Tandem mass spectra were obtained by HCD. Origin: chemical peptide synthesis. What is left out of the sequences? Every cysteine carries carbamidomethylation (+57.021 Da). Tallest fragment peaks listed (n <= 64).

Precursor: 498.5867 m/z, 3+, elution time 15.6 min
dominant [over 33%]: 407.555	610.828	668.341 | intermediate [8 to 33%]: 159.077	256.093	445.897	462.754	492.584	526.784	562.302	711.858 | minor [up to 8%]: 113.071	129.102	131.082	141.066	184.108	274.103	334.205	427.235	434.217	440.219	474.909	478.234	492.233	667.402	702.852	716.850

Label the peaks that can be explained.
mz,ion
667.402,y6
334.205,y6^2
427.235,y8^2 +AD
462.754,y9^2 +A
526.784,y10^2 +Q
562.302,y11^2 +A
610.828,y12^2 +P
407.555,y12^3
668.341,y13^2 +D
445.897,y13^3
711.858,y14^2 +S
474.909,y14^3
159.077,b2 +AS
274.103,b3 +D
492.233,b10^2
702.852,y14-18^2
141.066,b2-18
256.093,b3-18
131.082,a2
492.584,precursor-18^3

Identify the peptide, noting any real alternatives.
ASDPAQAADRPAPAR 0.99